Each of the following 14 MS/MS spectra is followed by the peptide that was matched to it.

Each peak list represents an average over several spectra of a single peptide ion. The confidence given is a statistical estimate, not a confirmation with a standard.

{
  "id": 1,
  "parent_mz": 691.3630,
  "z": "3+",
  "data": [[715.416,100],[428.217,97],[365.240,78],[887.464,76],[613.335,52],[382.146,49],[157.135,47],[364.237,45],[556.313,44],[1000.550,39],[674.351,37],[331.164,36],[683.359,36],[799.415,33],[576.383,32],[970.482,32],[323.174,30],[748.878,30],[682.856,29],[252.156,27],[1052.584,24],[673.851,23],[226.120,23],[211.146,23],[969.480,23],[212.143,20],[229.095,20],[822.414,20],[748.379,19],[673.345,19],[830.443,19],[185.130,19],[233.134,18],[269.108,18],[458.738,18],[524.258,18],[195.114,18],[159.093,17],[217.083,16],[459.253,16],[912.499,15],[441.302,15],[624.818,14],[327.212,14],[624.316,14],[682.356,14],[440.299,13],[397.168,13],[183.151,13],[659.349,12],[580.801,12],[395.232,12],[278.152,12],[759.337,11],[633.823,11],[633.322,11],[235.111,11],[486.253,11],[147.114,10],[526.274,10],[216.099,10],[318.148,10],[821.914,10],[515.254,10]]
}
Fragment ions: 147.114 [y1], 157.135 [a2], 159.093 [imm W], 185.130 [b2], 216.099 [int. GTG], 458.738 [b9^2], 515.254 [b10-H2O^2], 524.258 [b10^2], 556.313 [y6], 580.801 [b11^2], 613.335 [y7], 682.356 [y13-NH3^2], 799.415 [y8], 912.499 [y9]
Proposed peptide: AIEAGHLHSMILWGPPGTGK [90%]
Species: Escherichia coli

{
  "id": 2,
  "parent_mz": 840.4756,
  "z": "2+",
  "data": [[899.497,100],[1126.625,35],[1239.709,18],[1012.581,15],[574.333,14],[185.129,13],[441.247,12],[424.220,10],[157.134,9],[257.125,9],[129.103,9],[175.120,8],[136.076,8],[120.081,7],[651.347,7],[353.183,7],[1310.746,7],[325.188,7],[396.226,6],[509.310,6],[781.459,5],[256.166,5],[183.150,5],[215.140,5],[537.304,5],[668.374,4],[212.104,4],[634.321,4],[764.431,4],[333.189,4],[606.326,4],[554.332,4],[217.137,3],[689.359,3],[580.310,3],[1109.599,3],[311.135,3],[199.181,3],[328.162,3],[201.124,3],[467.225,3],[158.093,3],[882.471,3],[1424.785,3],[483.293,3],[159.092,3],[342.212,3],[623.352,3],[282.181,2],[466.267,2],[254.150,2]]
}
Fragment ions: 157.134 [a2], 158.093 [y1-NH3], 175.120 [y1], 185.129 [b2], 201.124 [int. LS], 256.166 [b3], 257.125 [int. ANA], 325.188 [int. NIP], 333.189 [y3], 353.183 [b4-NH3], 424.220 [b5-NH3], 441.247 [b5], 537.304 [b6-NH3], 554.332 [b6], 574.333 [y5], 651.347 [b7-NH3], 668.374 [b7], 689.359 [y6], 764.431 [b8-NH3], 781.459 [b8], 882.471 [y8-NH3], 899.497 [y8], 1012.581 [y9], 1109.599 [y10-NH3], 1126.625 [y10], 1239.709 [y11], 1310.746 [y12], 1424.785 [y13]
Proposed peptide: ALANALNIPLDQLSAR [99%]
Species: Escherichia coli

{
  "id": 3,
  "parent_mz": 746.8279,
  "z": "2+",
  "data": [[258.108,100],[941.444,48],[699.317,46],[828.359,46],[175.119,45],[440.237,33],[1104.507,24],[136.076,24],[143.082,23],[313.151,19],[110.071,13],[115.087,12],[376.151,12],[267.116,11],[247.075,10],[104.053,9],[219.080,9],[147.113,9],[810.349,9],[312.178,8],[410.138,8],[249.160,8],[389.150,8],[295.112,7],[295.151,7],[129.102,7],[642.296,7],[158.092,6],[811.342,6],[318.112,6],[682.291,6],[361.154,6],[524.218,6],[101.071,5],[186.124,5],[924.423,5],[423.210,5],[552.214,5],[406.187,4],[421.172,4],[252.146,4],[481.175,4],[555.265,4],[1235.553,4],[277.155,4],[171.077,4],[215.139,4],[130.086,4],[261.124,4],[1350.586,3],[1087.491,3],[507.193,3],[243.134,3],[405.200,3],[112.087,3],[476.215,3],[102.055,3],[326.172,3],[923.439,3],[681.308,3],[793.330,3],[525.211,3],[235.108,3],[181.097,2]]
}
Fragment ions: 101.071 [imm Q], 102.055 [imm E], 104.053 [imm M], 110.071 [imm H], 112.087 [imm R-NH3], 115.087 [a2], 136.076 [imm Y], 143.082 [b2], 158.092 [y1-NH3], 175.119 [y1], 215.139 [int. LE-CO], 219.080 [int. DM-CO], 243.134 [int. LE], 247.075 [int. DM], 249.160 [int. YL-CO], 258.108 [b3], 267.116 [int. MY-CO], 277.155 [int. YL], 295.112 [int. MY], 295.151 [y2-NH3], 312.178 [y2], 318.112 [int. ADM], 361.154 [a4], 389.150 [b4], 410.138 [int. DMY], 423.210 [y3-NH3], 440.237 [y3], 481.175 [int. ADMY], 524.218 [a5], 552.214 [b5], 555.265 [y4], 642.296 [y5], 681.308 [y6-H2O], 682.291 [y6-NH3], 699.317 [y6], 810.349 [y7-H2O], 811.342 [y7-H2O isotope], 828.359 [y7], 923.439 [y8-H2O], 924.423 [y8-NH3], 941.444 [y8], 1087.491 [y9-NH3], 1104.507 [y9], 1235.553 [y10], 1350.586 [y11]
Proposed peptide: AADMYLEGSDQHR [99%]
Species: Escherichia coli

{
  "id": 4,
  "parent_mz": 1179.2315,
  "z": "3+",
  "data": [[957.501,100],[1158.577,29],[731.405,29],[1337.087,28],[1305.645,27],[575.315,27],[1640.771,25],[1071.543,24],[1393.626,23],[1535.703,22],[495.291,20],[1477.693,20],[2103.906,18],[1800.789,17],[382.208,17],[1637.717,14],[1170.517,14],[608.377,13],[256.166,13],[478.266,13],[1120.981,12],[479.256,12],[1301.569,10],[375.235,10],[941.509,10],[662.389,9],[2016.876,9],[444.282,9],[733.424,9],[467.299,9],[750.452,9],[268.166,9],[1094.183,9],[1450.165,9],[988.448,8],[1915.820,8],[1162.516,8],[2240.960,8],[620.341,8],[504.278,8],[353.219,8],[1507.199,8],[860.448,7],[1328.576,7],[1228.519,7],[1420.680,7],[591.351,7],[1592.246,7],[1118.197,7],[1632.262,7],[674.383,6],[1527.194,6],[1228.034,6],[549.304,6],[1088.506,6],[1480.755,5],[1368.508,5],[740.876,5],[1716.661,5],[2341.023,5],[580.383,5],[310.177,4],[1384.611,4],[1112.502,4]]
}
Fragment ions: 256.166 [b3], 268.166 [int. PLG], 353.219 [b4], 375.235 [y3], 382.208 [int. PLGN], 479.256 [y9^2], 495.291 [int. PLGNL], 504.278 [y4], 575.315 [y5], 608.377 [int. PLGNLI], 620.341 [b7-NH3], 674.383 [y6], 731.405 [y7], 733.424 [b8-NH3], 750.452 [b8], 860.448 [y8], 957.501 [y9], 1071.543 [y10], 1094.183 [y30^3], 1120.981 [y20^2], 1158.577 [y11], 1170.517 [y21^2], 1228.034 [y22^2], 1228.519 [y22^2 isotope], 1301.569 [y23^2], 1305.645 [y12], 1328.576 [y24-NH3^2], 1337.087 [y24^2], 1384.611 [y25-H2O^2], 1393.626 [y25^2], 1420.680 [y13], 1450.165 [y26^2], 1477.693 [y14], 1507.199 [y27^2], 1527.194 [y28-NH3^2], 1535.703 [y28^2], 1592.246 [y29^2], 1632.262 [y30-NH3^2], 1637.717 [y15], 1640.771 [y30^2], 1800.789 [y16], 1915.820 [y17], 2016.876 [y18], 2103.906 [y19], 2240.960 [y20]
Proposed peptide: ALAPLGNLIAFDVHSTDYC(+57.02)GDFSNPEGVAETVR [99%]
Species: Escherichia coli

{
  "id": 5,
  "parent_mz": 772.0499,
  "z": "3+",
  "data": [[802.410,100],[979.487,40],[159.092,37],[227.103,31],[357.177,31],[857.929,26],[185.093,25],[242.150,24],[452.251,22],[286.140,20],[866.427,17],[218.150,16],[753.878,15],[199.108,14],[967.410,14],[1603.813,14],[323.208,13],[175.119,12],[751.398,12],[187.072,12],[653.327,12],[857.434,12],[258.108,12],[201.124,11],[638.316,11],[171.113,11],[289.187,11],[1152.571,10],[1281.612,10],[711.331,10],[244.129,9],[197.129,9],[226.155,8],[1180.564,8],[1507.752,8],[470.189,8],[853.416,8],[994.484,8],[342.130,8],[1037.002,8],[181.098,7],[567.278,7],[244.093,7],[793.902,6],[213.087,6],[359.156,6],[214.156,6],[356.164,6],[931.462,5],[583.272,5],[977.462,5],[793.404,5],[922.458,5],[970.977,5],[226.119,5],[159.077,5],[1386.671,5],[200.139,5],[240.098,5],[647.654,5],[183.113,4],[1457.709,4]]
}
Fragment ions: 159.077 [int. AD-CO], 159.092 [imm W], 171.113 [int. GL], 185.093 [int. DP-CO], 187.072 [int. AD], 199.108 [int. PE-CO], 200.139 [y2-H2O], 201.124 [y2-NH3], 213.087 [int. DP], 214.156 [a3], 218.150 [y2], 226.119 [int. QP], 226.155 [int. PK], 227.103 [int. PE], 240.098 [int. EQ-H2O], 242.150 [b3], 244.093 [int. QD], 258.108 [int. EQ], 286.140 [int. GLD], 289.187 [y3], 323.208 [int. PPK], 342.130 [int. DPE], 357.177 [b4], 452.251 [y4], 470.189 [int. DPEQ], 567.278 [y5], 583.272 [b6], 638.316 [y6], 711.331 [b7], 751.398 [y7], 753.878 [y13^2], 793.404 [y14-H2O^2], 793.902 [y14-NH3^2], 802.410 [y14^2], 857.434 [y15-H2O^2], 857.929 [y15-NH3^2], 866.427 [y8], 970.977 [y17-NH3^2], 977.462 [y9-NH3], 979.487 [y17^2], 994.484 [y9], 1037.002 [y18^2], 1180.564 [y10], 1281.612 [y11], 1603.813 [y14]
Proposed peptide: AGLDPEQPPKTWQDLADYAAK [99%]
Species: Escherichia coli

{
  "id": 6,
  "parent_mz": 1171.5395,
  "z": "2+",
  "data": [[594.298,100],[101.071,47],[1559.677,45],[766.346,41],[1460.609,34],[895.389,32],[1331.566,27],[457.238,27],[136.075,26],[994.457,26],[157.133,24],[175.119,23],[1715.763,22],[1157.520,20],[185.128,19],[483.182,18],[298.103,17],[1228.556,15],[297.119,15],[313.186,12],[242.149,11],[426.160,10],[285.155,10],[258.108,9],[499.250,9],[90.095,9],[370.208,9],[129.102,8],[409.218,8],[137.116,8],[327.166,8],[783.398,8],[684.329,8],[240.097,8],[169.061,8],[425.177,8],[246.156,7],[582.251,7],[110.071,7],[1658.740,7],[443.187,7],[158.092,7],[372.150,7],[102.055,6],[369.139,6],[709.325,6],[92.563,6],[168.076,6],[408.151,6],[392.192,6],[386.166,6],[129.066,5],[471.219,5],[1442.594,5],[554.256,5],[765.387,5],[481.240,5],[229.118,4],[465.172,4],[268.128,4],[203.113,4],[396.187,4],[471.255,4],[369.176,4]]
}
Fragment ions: 101.071 [imm Q], 102.055 [imm E], 136.075 [imm Y], 157.133 [a2], 158.092 [y1-NH3], 175.119 [y1], 185.128 [b2], 229.118 [int. VE], 240.097 [int. EQ-H2O], 242.149 [int. LQ], 246.156 [y2], 258.108 [int. EQ], 285.155 [int. QGV], 313.186 [b3], 370.208 [b4], 372.150 [int. GEQG], 392.192 [y3-NH3], 409.218 [y3], 443.187 [int. QGEQ], 471.255 [a5], 481.240 [b5-H2O], 499.250 [b5], 594.298 [y5], 684.329 [b7], 709.325 [y6], 765.387 [b8-H2O], 766.346 [y7], 783.398 [b8], 895.389 [y8], 994.457 [y9], 1157.520 [y10], 1228.556 [y11], 1331.566 [y12], 1442.594 [y13-H2O], 1460.609 [y13], 1559.677 [y14], 1658.740 [y15], 1715.763 [y16]
Proposed peptide: ALQGEQGVVECAYVEGDGQYAR [99%]
Species: Escherichia coli

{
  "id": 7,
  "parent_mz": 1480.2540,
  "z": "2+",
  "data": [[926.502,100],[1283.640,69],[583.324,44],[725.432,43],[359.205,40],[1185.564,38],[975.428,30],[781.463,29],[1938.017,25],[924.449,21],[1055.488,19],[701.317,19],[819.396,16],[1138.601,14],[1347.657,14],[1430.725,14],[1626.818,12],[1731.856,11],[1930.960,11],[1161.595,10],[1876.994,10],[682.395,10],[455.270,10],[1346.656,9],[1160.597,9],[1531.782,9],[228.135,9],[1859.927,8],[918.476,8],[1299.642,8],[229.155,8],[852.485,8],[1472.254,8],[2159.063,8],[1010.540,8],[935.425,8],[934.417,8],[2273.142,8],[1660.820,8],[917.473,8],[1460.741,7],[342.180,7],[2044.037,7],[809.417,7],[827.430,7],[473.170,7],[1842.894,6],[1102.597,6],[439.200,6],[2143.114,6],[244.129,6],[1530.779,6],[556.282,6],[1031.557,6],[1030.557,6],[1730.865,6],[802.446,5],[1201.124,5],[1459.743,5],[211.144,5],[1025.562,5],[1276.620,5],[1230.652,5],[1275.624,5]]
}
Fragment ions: 556.282 [y5-H2O], 802.446 [b7], 819.396 [y8], 917.473 [b8], 918.476 [b8 isotope], 934.417 [y9], 935.425 [y9 isotope], 1030.557 [b9], 1031.557 [b9 isotope], 1160.597 [y11], 1161.595 [y11 isotope], 1275.624 [y12], 1276.620 [y12 isotope], 1346.656 [y13], 1347.657 [y13 isotope], 1459.743 [y14], 1460.741 [y14 isotope], 1530.779 [y15], 1531.782 [y15 isotope], 1730.865 [y17], 1731.856 [y17 isotope]
Proposed peptide: AFLNDKLDLAQAEAIADLIDASSEQAAR [90%]
Species: Escherichia coli

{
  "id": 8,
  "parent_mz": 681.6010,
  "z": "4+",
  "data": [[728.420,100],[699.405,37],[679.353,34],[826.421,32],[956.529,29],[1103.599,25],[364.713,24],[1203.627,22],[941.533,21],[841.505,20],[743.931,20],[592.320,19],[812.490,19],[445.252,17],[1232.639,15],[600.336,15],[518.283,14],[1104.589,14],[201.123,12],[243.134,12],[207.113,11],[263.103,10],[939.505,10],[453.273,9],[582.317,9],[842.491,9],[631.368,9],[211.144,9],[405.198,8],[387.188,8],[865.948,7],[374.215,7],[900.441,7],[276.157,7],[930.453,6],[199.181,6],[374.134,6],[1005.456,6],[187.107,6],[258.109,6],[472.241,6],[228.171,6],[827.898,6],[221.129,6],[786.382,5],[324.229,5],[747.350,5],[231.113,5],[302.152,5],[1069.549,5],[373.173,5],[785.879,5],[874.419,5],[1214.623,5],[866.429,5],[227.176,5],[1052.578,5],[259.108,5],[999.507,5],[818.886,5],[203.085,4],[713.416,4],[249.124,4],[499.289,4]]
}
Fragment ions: 374.215 [y3], 387.188 [int. EKE], 405.198 [y7-NH3^2], 445.252 [y4], 499.289 [int. QLEK], 518.283 [y9-NH3^2], 592.320 [y5], 679.353 [y6], 785.879 [b14^2], 786.382 [b14^2 isotope], 826.421 [y7], 939.505 [y8], 1052.578 [y9], 1069.549 [b10]
Proposed peptide: AAEQLEKEGINC(+57.02)NLTLLFSFAQAR [90%]
Species: Escherichia coli

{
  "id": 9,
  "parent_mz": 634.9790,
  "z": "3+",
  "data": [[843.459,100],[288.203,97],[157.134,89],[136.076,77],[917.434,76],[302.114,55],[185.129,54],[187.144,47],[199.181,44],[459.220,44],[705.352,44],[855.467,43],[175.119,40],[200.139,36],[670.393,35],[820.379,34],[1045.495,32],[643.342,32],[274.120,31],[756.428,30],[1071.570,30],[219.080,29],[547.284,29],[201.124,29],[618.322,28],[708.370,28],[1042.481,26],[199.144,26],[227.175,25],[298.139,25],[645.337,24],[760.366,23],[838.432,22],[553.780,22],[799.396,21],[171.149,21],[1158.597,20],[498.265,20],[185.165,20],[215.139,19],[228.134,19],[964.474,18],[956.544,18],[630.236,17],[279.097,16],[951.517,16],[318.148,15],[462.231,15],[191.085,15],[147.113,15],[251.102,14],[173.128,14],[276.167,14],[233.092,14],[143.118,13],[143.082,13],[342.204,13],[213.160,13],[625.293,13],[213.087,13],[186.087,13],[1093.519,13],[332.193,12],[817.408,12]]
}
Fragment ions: 157.134 [a2], 175.119 [y1], 185.129 [b2], 288.203 [y2], 459.220 [y9^2], 547.284 [y5], 618.322 [y6], 705.352 [y7], 820.379 [y8], 917.434 [y9]
Proposed peptide: AIMASDLGLNPN(+0.98)SAGSDIR [90%]
Species: Escherichia coli

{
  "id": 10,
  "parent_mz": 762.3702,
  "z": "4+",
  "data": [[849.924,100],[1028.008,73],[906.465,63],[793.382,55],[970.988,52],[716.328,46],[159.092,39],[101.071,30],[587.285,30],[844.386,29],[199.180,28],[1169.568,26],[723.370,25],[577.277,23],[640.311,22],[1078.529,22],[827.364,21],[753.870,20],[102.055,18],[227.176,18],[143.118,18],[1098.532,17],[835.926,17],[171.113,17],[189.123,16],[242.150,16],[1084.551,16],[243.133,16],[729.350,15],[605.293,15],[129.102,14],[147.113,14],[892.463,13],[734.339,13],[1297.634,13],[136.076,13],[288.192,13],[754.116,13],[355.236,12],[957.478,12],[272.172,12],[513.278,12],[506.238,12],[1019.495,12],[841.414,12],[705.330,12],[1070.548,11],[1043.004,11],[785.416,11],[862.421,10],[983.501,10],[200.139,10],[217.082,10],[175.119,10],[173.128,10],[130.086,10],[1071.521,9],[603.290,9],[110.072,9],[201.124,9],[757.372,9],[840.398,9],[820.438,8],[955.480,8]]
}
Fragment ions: 101.071 [imm Q], 102.055 [imm E], 110.072 [imm H], 159.092 [imm W], 175.119 [y1], 506.238 [y4], 513.278 [y5-CH4SO], 577.277 [y5], 603.290 [b11^2], 705.330 [y6], 955.480 [y9-CH4SO], 1043.004 [b20^2], 1078.529 [b21^2]
Proposed peptide: AENLHHFLDAGVLEVHSSAGAWQASPM(+15.99)R [90%]
Species: Escherichia coli

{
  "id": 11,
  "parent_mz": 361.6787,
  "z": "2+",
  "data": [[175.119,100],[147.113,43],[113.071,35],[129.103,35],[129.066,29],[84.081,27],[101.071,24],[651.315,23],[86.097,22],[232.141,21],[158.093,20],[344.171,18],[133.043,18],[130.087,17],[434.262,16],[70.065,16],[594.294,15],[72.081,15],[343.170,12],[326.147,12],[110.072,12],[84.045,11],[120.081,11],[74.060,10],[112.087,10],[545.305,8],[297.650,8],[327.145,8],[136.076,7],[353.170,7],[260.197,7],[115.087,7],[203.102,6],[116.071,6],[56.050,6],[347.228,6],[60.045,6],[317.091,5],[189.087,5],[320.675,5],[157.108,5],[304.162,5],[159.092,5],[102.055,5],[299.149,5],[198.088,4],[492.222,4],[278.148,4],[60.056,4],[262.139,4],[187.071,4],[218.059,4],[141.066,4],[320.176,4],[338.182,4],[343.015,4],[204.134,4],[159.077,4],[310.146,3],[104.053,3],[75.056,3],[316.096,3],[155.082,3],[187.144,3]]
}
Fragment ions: 60.045 [imm S], 84.081 [imm K-NH3], 86.097 [imm L/I], 101.071 [a2], 129.066 [b2], 129.103 [y1-H2O], 130.087 [y1-NH3], 133.043 [imm C(cam)], 147.113 [y1], 260.197 [y2], 297.650 [y5^2], 347.228 [y3], 353.170 [precursor-NH3^2], 434.262 [y4], 594.294 [y5], 651.315 [y6]
Proposed peptide: AGC(+57.02)SSIK [99%]
Species: Escherichia coli

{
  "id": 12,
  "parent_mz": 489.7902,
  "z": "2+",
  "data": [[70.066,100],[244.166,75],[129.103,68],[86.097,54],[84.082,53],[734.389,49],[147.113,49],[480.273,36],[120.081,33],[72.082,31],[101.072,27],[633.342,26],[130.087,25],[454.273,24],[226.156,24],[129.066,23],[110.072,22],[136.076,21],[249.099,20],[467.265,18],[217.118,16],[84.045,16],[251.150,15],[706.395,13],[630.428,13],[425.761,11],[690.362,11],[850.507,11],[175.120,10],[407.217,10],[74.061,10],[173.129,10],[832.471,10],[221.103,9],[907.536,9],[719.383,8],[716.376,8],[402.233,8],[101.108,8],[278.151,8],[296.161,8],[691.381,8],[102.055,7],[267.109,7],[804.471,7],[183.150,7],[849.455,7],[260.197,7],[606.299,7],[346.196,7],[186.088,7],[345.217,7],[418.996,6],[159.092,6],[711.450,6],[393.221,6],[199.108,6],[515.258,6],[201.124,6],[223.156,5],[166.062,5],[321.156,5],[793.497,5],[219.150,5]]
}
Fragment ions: 74.061 [imm T], 84.082 [imm K-NH3], 86.097 [imm L/I], 101.072 [a2], 101.108 [imm K], 129.066 [b2], 129.103 [y1-H2O], 130.087 [y1-NH3], 136.076 [imm Y], 147.113 [y1], 186.088 [b3], 260.197 [y2], 425.761 [y7^2], 454.273 [y8^2], 606.299 [b6], 630.428 [y5], 691.381 [a7], 719.383 [b7], 793.497 [y6], 804.471 [a8], 832.471 [b8], 850.507 [y7], 907.536 [y8]
Proposed peptide: AGGYTRILK [99%]
Species: Escherichia coli

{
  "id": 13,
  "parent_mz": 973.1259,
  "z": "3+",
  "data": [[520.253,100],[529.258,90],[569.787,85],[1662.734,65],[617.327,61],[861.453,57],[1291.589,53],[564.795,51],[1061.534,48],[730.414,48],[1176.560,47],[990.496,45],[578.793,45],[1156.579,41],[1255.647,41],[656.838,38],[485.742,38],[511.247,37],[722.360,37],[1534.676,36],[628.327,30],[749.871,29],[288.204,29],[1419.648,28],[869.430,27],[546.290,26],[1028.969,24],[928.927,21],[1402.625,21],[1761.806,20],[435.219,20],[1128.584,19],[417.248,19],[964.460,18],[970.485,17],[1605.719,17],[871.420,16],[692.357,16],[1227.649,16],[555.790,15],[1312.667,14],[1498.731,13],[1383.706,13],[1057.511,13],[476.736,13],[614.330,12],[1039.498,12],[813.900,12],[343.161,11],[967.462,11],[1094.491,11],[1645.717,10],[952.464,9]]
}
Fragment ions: 288.204 [y2], 343.161 [int. VGAD], 417.248 [y3], 435.219 [b7^2], 476.736 [b8-H2O^2], 485.742 [b8^2], 520.253 [b9-H2O^2], 529.258 [b9^2], 546.290 [y4], 569.787 [b10-H2O^2], 578.793 [b10^2], 617.327 [y5], 628.327 [b11^2], 656.838 [b12^2], 692.357 [b13^2], 722.360 [b6], 730.414 [y6], 749.871 [b14^2], 813.900 [b15^2], 861.453 [y7], 869.430 [b7], 871.420 [b16^2], 928.927 [b17^2], 952.464 [b8-H2O], 967.462 [precursor-NH3^3], 970.485 [b8], 990.496 [y8], 1028.969 [b19^2], 1039.498 [b9-H2O], 1057.511 [b9], 1061.534 [y9], 1094.491 [b20^2], 1128.584 [a10], 1156.579 [b10], 1176.560 [y10], 1227.649 [a11], 1255.647 [b11], 1291.589 [y11], 1312.667 [b12], 1383.706 [b13], 1402.625 [y12-NH3], 1419.648 [y12], 1498.731 [b14], 1534.676 [y13], 1605.719 [y14], 1645.717 [y15-NH3], 1662.734 [y15], 1761.806 [y16]
Proposed peptide: ALDREHFTSVVGADQDDAEMLAEELR [99%]
Species: Escherichia coli

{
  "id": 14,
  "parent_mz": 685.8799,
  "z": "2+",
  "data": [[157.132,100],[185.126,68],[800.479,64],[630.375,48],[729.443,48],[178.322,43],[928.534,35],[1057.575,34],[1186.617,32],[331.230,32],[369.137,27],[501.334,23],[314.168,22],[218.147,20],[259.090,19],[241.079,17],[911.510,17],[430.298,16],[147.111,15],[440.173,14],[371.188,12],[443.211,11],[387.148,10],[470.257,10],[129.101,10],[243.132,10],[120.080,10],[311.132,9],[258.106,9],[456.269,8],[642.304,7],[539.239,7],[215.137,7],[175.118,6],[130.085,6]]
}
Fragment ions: 129.101 [y1-H2O], 130.085 [y1-NH3], 147.111 [y1], 157.132 [a2], 185.126 [b2], 215.137 [int. LE-CO], 218.147 [y2], 241.079 [int. EE-H2O], 243.132 [int. LE], 258.106 [int. EQ], 259.090 [int. EE], 314.168 [b3], 331.230 [y3], 369.137 [int. EEQ-H2O], 371.188 [int. AVEA], 387.148 [int. EEQ], 430.298 [y4], 443.211 [b4], 501.334 [y5], 630.375 [y6], 642.304 [b6], 729.443 [y7], 800.479 [y8], 911.510 [y9-NH3], 928.534 [y9], 1057.575 [y10], 1186.617 [y11]
Proposed peptide: ALEEQAVEAVLAK [99%]
Species: Escherichia coli

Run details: Sample from Escherichia coli. These are HCD spectra.